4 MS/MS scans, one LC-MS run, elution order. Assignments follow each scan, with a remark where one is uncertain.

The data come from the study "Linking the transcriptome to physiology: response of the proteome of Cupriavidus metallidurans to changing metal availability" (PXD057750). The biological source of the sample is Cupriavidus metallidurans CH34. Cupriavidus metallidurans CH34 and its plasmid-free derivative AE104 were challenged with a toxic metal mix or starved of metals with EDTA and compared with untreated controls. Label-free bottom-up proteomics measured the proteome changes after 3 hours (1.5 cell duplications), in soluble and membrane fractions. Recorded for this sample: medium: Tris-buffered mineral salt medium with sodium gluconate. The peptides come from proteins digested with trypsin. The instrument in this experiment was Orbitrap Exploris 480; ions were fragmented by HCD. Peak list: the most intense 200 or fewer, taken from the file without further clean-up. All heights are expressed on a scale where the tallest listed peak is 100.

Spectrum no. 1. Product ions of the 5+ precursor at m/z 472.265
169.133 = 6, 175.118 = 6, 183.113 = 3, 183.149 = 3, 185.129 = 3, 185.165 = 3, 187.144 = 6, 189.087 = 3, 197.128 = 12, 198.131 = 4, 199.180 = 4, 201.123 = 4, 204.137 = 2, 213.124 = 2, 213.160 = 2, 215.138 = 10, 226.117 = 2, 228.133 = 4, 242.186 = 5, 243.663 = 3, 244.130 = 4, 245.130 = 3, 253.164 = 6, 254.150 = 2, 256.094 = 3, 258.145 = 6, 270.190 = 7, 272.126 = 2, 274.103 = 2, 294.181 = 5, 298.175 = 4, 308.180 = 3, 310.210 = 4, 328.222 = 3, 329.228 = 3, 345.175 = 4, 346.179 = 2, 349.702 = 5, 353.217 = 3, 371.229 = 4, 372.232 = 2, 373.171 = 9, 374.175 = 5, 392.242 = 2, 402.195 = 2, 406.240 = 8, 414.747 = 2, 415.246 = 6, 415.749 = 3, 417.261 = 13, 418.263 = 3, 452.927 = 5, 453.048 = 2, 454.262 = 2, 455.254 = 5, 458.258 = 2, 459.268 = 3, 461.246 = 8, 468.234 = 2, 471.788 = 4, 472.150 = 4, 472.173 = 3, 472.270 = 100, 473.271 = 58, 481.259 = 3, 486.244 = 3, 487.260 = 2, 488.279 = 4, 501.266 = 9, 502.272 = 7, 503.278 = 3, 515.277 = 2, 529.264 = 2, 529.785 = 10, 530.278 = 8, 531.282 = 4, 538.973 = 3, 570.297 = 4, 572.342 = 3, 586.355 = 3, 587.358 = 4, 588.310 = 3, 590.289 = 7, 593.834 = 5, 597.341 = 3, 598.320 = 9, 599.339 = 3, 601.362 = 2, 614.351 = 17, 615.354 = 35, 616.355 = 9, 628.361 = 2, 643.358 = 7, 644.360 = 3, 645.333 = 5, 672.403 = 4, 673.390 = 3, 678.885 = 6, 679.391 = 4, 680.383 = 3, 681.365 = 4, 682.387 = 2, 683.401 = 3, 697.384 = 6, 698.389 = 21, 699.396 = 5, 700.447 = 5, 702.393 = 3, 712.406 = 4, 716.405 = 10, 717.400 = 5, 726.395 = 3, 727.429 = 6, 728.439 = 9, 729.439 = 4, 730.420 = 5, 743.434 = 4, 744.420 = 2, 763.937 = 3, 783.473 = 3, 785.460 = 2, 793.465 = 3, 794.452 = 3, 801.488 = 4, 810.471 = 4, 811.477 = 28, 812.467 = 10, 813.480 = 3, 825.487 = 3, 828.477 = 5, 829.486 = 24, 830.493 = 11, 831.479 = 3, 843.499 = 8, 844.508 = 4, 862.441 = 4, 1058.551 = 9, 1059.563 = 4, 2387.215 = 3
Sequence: IRFPETSGIGIKPVSK[Carbamidomethyl]EGTQR
Reliability: 70%
Not ruled out: none found
Annotation: 175.118 [y1]; 461.246 [y4]; 590.289 [y5]; 862.441 [y7]; 481.259 [y8++]; 593.834 [y10++]; 678.885 [y12++]; 452.927 [y12+++]; 763.937 [y14++]; 270.190 [b2]; 417.261 [b3]; 643.358 [b5]; 501.266 [b9++]; 1058.551 [b10]; 529.785 [b10++]; 253.164 [b2-NH3]; 726.395 [b6-H2O]; 418.263 [b3 isotope]; 644.360 [b5 isotope]; 679.391 [y12++ isotope]; 1059.563 [b10 isotope]

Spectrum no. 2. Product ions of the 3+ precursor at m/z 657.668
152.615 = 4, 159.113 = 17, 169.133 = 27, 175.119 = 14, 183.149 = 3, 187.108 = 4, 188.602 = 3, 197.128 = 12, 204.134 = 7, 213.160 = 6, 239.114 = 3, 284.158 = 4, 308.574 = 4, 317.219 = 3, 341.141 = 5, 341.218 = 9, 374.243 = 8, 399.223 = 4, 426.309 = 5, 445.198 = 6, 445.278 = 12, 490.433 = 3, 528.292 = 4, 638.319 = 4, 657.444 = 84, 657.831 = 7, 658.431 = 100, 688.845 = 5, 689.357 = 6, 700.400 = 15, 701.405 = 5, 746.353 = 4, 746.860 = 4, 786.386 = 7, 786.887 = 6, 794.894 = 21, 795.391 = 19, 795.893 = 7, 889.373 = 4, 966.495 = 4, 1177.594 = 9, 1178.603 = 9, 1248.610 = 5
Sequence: SVPVPN[Deamidated]QAPNHEPLSIDR
Reliability: 85%
Not ruled out: none found
Mods: deamidation on N6
Annotation: 175.119 [y1]; 700.400 [y6]; 966.495 [y8]; 1177.594 [y10]; 1248.610 [y11]; 688.845 [y12++]; 746.353 [y13++]; 794.894 [y14++]; 187.108 [b2]; 284.158 [b3]; 786.386 [y14-NH3++]; 159.113 [a2]; 169.133 [int. VP-CO]; 197.128 [int. VP]; 701.405 [y6 isotope]; 746.860 [y13++ isotope]; 786.887 [y14-NH3++ isotope]; 795.391 [y14++ isotope]; 795.893 [y14++ 2nd isotope]; 1178.603 [y10 isotope]

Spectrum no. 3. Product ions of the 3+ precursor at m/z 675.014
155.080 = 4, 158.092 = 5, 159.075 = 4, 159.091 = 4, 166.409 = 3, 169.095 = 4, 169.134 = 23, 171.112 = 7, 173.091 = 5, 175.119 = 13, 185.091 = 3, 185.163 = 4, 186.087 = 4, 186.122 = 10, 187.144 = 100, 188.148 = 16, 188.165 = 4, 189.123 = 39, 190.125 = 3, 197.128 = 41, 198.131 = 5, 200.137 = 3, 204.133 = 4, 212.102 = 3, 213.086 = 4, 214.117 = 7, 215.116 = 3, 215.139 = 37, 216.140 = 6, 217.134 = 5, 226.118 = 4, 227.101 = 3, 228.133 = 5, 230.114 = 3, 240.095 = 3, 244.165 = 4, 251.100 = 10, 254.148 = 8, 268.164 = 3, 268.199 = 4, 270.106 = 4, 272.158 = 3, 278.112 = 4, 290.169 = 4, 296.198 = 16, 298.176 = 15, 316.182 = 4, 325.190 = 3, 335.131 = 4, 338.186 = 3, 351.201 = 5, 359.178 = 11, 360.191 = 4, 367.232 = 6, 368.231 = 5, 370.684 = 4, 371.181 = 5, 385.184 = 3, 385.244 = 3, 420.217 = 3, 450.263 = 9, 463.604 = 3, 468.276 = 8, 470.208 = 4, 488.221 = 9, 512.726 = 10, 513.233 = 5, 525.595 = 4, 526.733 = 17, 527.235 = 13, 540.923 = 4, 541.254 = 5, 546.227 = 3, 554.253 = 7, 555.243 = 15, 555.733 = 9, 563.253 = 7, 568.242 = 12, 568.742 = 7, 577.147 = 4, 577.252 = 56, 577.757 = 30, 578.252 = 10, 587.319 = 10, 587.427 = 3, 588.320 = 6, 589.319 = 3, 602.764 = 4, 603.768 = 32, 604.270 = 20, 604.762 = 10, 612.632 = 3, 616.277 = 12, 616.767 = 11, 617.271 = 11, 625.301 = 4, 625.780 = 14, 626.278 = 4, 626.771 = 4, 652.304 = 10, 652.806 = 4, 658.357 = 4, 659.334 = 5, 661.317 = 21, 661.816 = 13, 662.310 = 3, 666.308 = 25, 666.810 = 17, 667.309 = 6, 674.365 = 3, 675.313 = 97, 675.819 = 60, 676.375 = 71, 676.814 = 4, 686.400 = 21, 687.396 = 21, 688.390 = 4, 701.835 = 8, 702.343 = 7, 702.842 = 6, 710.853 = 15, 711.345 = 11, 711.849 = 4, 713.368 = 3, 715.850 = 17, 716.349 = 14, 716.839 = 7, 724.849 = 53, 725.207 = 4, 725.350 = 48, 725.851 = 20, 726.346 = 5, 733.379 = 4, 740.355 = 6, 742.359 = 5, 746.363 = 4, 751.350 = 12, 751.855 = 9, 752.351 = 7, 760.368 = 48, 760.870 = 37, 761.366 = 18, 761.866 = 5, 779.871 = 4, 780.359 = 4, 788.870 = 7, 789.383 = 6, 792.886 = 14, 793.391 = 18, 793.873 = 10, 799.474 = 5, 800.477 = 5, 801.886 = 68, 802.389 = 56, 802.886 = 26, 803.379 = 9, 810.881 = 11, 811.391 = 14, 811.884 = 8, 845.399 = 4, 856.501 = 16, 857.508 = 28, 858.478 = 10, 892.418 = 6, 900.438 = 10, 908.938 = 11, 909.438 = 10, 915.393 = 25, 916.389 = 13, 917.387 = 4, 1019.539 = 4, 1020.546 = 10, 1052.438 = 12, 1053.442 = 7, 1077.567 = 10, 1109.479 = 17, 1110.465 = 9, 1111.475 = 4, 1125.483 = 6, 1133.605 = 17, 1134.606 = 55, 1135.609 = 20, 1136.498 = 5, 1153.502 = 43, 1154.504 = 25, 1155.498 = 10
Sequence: RW[Oxidation]EQPSDHTPVVATLTLG
Reliability: 70%
Not ruled out: none found
Annotation: 189.123 [y2]; 290.169 [y3]; 359.178 [b2]; 488.221 [b3]; 616.277 [b4]; 915.393 [b7]; 1052.438 [b8]; 526.733 [b8++]; 1153.502 [b9]; 577.252 [b9++]; 625.780 [b10++]; 724.849 [b12++]; 760.368 [b13++]; 810.881 [b14++]; 171.112 [y2-H2O]; 272.158 [y3-H2O]; 385.244 [y4-H2O]; 470.208 [b3-H2O]; 568.242 [b9-H2O++]; 616.767 [b10-H2O++]; 617.271 [b10-NH3++]; 666.308 [b11-H2O++]; 715.850 [b12-H2O++]; 751.350 [b13-H2O++]; 801.886 [b14-H2O++]; 908.938 [b16-H2O++]; 296.198 [int. PVV]; 298.176 [int. TPV]; 367.232 [int. PVVA]; 159.091 [imm W]; 190.125 [y2 isotope]; 527.235 [b8++ isotope]; 568.742 [b9-H2O++ isotope]; 577.757 [b9++ isotope]; 626.278 [b10++ isotope]; 666.810 [b11-H2O++ isotope]; 667.309 [b11-H2O++ 2nd isotope]; 716.349 [b12-H2O++ isotope]; 725.350 [b12++ isotope]; 725.851 [b12++ 2nd isotope]; 726.346 [b12++ 3rd isotope]; 751.855 [b13-H2O++ isotope]; 752.351 [b13-H2O++ 2nd isotope]; 760.870 [b13++ isotope]; 761.366 [b13++ 2nd isotope]; 761.866 [b13++ 3rd isotope]; 802.389 [b14-H2O++ isotope]; 802.886 [b14-H2O++ 2nd isotope]; 909.438 [b16-H2O++ isotope]; 916.389 [b7 isotope]; 917.387 [b7 2nd isotope]; 1053.442 [b8 isotope]; 1154.504 [b9 isotope]; 1155.498 [b9 2nd isotope]

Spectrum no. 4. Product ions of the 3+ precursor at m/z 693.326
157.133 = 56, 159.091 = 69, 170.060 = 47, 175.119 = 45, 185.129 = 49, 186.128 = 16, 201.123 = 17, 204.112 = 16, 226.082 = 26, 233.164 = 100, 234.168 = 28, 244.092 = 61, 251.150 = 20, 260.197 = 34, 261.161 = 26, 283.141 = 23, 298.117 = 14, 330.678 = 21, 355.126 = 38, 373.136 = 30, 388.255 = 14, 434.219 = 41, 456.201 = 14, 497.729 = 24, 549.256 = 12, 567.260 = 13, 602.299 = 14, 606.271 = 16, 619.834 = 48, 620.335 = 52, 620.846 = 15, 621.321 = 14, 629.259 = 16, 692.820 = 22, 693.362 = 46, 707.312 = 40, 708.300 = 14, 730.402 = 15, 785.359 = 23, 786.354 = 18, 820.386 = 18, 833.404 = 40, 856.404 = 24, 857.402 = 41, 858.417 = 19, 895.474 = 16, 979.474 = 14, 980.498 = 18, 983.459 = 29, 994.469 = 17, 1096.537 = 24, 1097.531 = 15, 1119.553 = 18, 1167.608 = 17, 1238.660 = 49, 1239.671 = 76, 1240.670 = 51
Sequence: WQC[Carbamidomethyl]ELGHALYITGN[Deamidated]MQR
Reliability: 95%
Not ruled out: none found
Mods: carbamidomethylation on C3 and deamidation on N14
Annotation: 175.119 [y1]; 434.219 [y3]; 606.271 [y5]; 707.312 [y6]; 820.386 [y7]; 983.459 [y8]; 1096.537 [y9]; 456.201 [b7++]; 298.117 [b2-NH3]; 159.091 [imm W]